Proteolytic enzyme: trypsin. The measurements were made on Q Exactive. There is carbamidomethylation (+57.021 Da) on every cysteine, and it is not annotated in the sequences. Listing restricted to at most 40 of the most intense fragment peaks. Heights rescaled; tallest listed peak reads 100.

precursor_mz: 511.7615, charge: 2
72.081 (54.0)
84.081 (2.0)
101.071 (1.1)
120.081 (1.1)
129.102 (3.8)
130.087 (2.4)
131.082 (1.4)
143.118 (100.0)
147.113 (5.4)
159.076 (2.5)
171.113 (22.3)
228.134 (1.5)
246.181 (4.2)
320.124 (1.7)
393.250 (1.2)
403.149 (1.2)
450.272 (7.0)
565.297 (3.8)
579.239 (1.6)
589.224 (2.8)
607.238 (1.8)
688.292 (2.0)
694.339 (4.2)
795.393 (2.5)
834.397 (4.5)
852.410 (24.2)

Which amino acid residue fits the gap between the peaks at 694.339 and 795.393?
The separation is 101.054, consistent with threonine (T) at residue mass 101.048.

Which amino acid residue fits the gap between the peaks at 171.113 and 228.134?
The interval measures 57.021 and matches glycine (G), residue mass 57.021.

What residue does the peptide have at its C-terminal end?
Lysine (K)

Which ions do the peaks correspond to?
mz,ion
72.081,immonium V
84.081,immonium K-NH3
120.081,immonium F
129.102,y1-H2O
130.087,y1-NH3
131.082,GT-CO internal
143.118,a2
147.113,y1
159.076,GT internal
171.113,b2
228.134,b3
246.181,y2
320.124,DGF internal
393.250,y3
450.272,y4
565.297,y5
694.339,y6
795.393,y7
834.397,y8-H2O
852.410,y8

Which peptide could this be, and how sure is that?
  AVGTEDGFVK, probability 0.99

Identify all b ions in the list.
b2 and b3.